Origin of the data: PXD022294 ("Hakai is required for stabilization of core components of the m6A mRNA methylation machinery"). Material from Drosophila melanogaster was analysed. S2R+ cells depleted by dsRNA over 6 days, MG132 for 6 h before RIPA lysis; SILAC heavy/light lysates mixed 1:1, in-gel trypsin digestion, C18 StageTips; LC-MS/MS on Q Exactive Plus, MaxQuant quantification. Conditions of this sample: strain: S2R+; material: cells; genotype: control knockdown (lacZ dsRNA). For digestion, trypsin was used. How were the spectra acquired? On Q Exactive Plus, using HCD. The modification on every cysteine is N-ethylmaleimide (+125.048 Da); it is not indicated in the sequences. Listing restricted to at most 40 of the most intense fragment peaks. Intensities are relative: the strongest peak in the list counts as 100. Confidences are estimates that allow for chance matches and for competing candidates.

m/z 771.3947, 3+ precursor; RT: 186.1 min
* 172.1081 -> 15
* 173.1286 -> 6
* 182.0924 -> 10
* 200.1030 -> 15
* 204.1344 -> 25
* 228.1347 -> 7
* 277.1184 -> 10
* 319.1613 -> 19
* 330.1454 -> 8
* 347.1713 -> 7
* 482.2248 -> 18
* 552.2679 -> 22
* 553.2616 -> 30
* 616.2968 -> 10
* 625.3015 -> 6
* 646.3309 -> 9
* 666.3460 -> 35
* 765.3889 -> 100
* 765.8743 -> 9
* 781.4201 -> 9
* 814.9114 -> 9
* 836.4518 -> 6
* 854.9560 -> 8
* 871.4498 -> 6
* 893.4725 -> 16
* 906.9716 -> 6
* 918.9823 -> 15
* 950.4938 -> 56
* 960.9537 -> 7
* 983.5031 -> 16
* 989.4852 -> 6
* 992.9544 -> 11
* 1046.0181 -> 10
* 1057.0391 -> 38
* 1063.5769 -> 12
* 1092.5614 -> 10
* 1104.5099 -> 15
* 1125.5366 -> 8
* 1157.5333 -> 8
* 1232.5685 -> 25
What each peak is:
- 172.1081: a2
- 182.0924: b2-H2O
- 200.1030: b2
- 204.1344: y2
- 228.1347: internal LGG
- 277.1184: internal FE
- 319.1613: y3
- 330.1454: b3-NH3
- 347.1713: b3
- 482.2248: y4
- 552.2679: b9-H2O²⁺
- 553.2616: y5
- 616.2968: b10-H2O²⁺
- 625.3015: b10²⁺
- 666.3460: y6
- 765.3889: prec-H2O³⁺
- 765.8743: b14-NH3²⁺
- 781.4201: y15²⁺
- 814.9114: b15-H2O²⁺
- 836.4518: y8
- 854.9560: y16²⁺
- 871.4498: b16-H2O²⁺
- 893.4725: y9
- 906.9716: b17-H2O²⁺
- 918.9823: y17²⁺
- 950.4938: y10
- 983.5031: y18²⁺
- 989.4852: b8-NH3
- 1046.0181: b19-H2O²⁺
- 1057.0391: y19²⁺
- 1063.5769: y11
- 1092.5614: y20²⁺
- 1104.5099: b9-NH3
- 1232.5685: b10-NH3
Peptide: QAFEQFRVDQLGGAVLAYDGK
Certainty: 0.99
PTMs: none | Chemical formula: C104H158N28O32 | Monoisotopic mass: 2311.1597 Da | Mass error: +1.1 ppm | Bonds covered: 15 of 20 | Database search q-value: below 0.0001 | Neutral mass: 2311.162 Da